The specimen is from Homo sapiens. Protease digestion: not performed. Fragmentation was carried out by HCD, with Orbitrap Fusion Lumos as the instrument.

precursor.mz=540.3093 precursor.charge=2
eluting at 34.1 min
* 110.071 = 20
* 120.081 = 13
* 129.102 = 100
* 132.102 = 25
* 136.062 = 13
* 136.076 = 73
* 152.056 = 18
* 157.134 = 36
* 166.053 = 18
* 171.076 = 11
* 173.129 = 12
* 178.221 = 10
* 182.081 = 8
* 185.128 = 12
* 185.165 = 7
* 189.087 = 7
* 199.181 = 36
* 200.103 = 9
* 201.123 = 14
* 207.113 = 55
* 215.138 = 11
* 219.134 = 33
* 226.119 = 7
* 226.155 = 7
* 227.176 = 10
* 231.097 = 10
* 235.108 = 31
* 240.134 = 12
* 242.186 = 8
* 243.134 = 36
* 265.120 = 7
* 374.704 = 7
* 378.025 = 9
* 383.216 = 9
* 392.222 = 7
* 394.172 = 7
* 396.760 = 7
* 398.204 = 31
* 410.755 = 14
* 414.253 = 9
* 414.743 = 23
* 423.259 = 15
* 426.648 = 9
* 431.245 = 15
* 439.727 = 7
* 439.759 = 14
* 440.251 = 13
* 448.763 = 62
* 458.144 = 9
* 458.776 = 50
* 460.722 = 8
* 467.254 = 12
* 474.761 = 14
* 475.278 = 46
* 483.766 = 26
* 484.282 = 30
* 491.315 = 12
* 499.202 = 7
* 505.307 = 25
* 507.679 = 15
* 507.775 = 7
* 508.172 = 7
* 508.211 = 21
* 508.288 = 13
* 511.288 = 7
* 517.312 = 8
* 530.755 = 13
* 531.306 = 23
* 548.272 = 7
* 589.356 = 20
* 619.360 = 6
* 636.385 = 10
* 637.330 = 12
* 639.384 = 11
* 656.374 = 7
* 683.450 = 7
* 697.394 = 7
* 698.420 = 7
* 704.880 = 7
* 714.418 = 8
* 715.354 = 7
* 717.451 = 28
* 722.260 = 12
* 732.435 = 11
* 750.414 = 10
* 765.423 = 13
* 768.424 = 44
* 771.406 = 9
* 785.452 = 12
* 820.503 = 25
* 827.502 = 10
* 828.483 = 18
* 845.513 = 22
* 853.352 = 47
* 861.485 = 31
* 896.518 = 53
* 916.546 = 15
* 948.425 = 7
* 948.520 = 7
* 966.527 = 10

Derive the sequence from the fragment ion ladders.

Precursor m/z = 540.3093, charge = 2+, neutral mass = 1078.604 Da.

With water plus a proton (19.018) as the starting point, the y ladder from the C-terminus reads:
y1 132.102: +113.084 = L/I
y2 219.134: +87.032 = S
y? 589.356: +370.222 = a stretch that the mass alone does not identify
y? 717.451: +128.095 = K
y? 845.513: +128.062 = Q
y? 916.546: +71.033 = A
Last y ion to MH+: 163.07 = Y

The b series is read from the N-terminus and starts from a proton (1.007):
b2 235.108: +234.101 = perhaps A + Y, or F + S, or H + P (order unknown)
b? 619.360: +384.252 = a stretch that the mass alone does not identify
b? 732.435: +113.075 = L/I
b? 861.485: +129.050 = E
b? 948.520: +87.035 = S
Last b ion to MH+ minus water: 113.08 = L/I

Between the cleavages of b 619.360 and y 589.356, by the precursor mass: 128.10 = K

The matching peptide is YAQKKIESL; 1078.602 Da is its calculated mass. The masses do not tell L from I, so that choice is not read from the ladders.

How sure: 99%
Marked peaks: y1 = 132.10, immonium Y = 136.08, y2-H2O = 201.12, a2 = 207.11, y2 = 219.13, b2 = 235.11, y7-H2O++ = 414.25, y7-NH3++ = 414.74, y7++ = 423.26, b7++ = 431.25, y8++ = 458.78, b8++ = 474.76, precursor-H2O++ = 531.31, y5 = 589.36, b5 = 619.36, y6 = 717.45, b6 = 732.44, y7-H2O = 827.50, y7-NH3 = 828.48, y7 = 845.51, b7 = 861.49, y8 = 916.55, b8 = 948.52
Probable co-eluting peptide: ALKEKIHEL (2+), giving b2 = 185.13, y3 = 398.20, y4 = 511.29, y5 = 639.38, b6 = 683.45, y6 = 768.42, b7 = 820.50, y7 = 896.52